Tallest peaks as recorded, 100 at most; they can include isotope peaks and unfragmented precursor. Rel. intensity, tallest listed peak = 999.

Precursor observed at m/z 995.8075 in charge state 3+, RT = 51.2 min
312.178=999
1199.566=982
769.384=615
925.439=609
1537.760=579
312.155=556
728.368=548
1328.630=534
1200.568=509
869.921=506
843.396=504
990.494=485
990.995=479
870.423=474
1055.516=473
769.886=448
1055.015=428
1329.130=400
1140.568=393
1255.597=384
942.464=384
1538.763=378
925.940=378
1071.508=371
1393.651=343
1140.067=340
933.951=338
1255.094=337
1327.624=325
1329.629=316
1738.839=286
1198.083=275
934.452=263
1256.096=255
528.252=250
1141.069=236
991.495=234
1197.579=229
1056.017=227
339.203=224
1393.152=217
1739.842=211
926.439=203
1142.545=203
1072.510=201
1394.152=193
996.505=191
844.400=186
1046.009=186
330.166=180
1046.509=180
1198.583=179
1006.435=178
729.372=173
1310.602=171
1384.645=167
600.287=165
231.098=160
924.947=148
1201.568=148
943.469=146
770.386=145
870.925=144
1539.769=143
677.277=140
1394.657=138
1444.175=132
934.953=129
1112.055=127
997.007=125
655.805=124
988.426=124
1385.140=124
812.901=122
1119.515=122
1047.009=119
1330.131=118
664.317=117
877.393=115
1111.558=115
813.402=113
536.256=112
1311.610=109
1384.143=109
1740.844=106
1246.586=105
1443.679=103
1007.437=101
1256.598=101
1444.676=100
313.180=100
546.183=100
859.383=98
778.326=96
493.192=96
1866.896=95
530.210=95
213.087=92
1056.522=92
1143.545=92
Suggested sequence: VTEFDDGLEIQGGSPLQGAEVDSLTDHR
Reliability: 0.99
Mods: none
Monoisotopic mass: 2984.3999 Da
Precursor mass error: +0.2 ppm
Share of listed intensity explained: 96%
From protein: 3-phosphoshikimate 1-carboxyvinyltransferase (aroA, Q59975)
Residues: 379-406
Organism: Synechocystis sp.
Peak assignments:
* 213.087 = TE-H2O internal
* 231.098 = TE internal
* 312.155 = b3-H2O
* 312.178 = y2
* 313.180 = y2 13C
* 330.166 = b3
* 339.203 = PLQ internal
* 493.192 = TEFD internal
* 528.252 = y4
* 536.256 = y9^2
* 600.287 = y11^2
* 655.805 = y12-NH3^2
* 664.317 = y12^2
* 728.368 = y6
* 729.372 = y6 13C
* 769.384 = y14^2
* 769.886 = y14^2 13C
* 770.386 = y14^2 13C2
* 812.901 = y15^2
* 813.402 = y15^2 13C
* 843.396 = y7
* 844.400 = y7 13C
* 859.383 = b8-H2O
* 869.921 = y17^2
* 870.423 = y17^2 13C
* 870.925 = y17^2 13C2
* 877.393 = b8
* 924.947 = y18-H2O^2
* 925.439 = y8-NH3
* 926.439 = y8-NH3 13C
* 933.951 = y18^2
* 934.452 = y18^2 13C
* 934.953 = y18^2 13C2
* 942.464 = y8
* 943.469 = y8 13C
* 988.426 = b9-H2O
* 990.494 = y19^2
* 990.995 = y19^2 13C
* 991.495 = y19^2 13C2
* 1006.435 = b9
* 1007.437 = b9 13C
* 1046.009 = y20-H2O^2
* 1046.509 = y20-H2O^2 13C
* 1047.009 = y20-H2O^2 13C2
* 1055.015 = y20^2
* 1055.516 = y20^2 13C
* 1056.017 = y20^2 13C2
* 1056.522 = y20^2 13C3
* 1071.508 = y9
* 1072.510 = y9 13C
* 1111.558 = y21^2
* 1112.055 = y21^2 13C
* 1119.515 = b10
* 1140.067 = y22^2
* 1140.568 = y22^2 13C
* 1141.069 = y22^2 13C2
* 1142.545 = y10
* 1143.545 = y10 13C
* 1197.579 = y23^2
* 1198.083 = y23^2 13C
* 1198.583 = y23^2 13C2
* 1199.566 = y11
* 1200.568 = y11 13C
* 1201.568 = y11 13C2
* 1246.586 = y24-NH3^2
* 1255.094 = y24^2
* 1255.597 = y24^2 13C
* 1256.096 = y24^2 13C2
* 1256.598 = y24^2 13C3
* 1310.602 = y12-NH3
* 1311.610 = y12-NH3 13C
* 1327.624 = y12
* 1328.630 = y25^2
* 1329.130 = y25^2 13C
* 1329.629 = y25^2 13C2
* 1330.131 = y25^2 13C3
* 1384.143 = y26-H2O^2
* 1384.645 = y26-H2O^2 13C
* 1385.140 = y26-H2O^2 13C2
* 1393.152 = y26^2
* 1393.651 = y26^2 13C
* 1394.152 = y26^2 13C2
* 1394.657 = y26^2 13C3
* 1443.679 = y27^2
* 1444.175 = y27^2 13C
* 1444.676 = y27^2 13C2
* 1537.760 = y14
* 1538.763 = y14 13C
* 1539.769 = y14 13C2
* 1738.839 = y17
* 1739.842 = y17 13C
* 1740.844 = y17 13C2
* 1866.896 = y18

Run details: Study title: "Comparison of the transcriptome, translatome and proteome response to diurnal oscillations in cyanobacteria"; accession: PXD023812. The sample was prepared from Synechocystis sp. PCC 6803 substr. GT-I. The sample: strain: PCC 6803 substrain GT-I; material: cells; medium: BG-11; setting: turbidostat photobioreactor, artificial day-night light regime, 7% CO2. The sample was digested using trypsin. Instrument used: Q Exactive HF. Fragmentation used: HCD.